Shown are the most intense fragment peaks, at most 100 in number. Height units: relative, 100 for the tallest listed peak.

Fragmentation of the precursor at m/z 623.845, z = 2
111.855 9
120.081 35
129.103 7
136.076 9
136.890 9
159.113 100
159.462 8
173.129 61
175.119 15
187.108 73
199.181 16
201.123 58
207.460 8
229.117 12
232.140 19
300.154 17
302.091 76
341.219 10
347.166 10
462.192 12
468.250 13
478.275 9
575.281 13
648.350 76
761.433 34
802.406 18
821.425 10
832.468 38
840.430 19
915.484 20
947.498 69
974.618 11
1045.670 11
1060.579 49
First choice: SVLDAITQMIR
Conf.: very high
Elemental formula: C53H95N15O17S | Explained intensity: 58% | Bond coverage: 6 of 10 | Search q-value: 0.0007 | Measured neutral mass: 1245.675 Da | Residues the ladder does not order: S1-V2, T7-I10
Annotated peaks:
- 159.11: a2
- 648.35: y5
- 187.11: b2
- 947.50: y8
- 201.12: int. LD-CO
- 1060.58: y9
- 832.47: y7
- 761.43: y6
- 300.15: int. LDA
- 175.12: y1
- 468.25: b5-H2O
- 229.12: int. LD

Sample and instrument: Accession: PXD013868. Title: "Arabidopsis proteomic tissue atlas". The sample material stems from Arabidopsis thaliana. Tissues homogenized, trypsin digested; full proteome fractionated by hydrophilic strong anion exchange (24 fractions), phosphopeptides IMAC-enriched and basic RP fractionated; native SEC (Superose 6, 80 fractions); DDA on Q Exactive HF. Experimental condition: strain: Columbia-0; genotype: wild type. The enzyme used for digestion was trypsin. Instrument used: Q Exactive HF. Fragmentation used: HCD.